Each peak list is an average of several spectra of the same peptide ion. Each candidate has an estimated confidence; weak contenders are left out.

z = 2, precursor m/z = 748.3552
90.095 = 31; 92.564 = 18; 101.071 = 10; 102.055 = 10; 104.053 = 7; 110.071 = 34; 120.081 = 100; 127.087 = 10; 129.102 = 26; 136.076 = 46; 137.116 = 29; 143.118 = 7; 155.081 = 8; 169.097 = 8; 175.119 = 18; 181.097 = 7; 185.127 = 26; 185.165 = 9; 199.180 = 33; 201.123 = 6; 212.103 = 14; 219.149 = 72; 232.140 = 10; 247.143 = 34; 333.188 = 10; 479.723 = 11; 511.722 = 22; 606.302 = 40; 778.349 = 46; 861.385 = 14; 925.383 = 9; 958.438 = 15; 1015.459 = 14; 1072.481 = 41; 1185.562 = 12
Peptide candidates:
- FVIGGPM(+15.99)GDCGLTGR: very high
Elemental formula: C63H102N18O20S2
Matched intensity: 63%
Bond coverage: 8 of 14
Organism: Escherichia coli
Order not fixed by the main ion series: F1-V2, I3-G5, G8-D9, C10-L12
Fragment ions:
104.053 → immonium M
120.081 → immonium F
127.087 → internal GP-CO
155.081 → internal GP
175.119 → y1
212.103 → internal GGP
219.149 → a2
232.140 → y2
247.143 → b2
333.188 → y3
479.723 → y10-CH4SO++
511.722 → y10++
606.302 → y6
778.349 → y8
861.385 → y9-CH4SO
925.383 → y9
958.438 → y10-CH4SO
1015.459 → y11-CH4SO
1072.481 → y12-CH4SO
1185.562 → y13-CH4SO

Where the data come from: Organism: Escherichia coli. The method of fragmentation was HCD.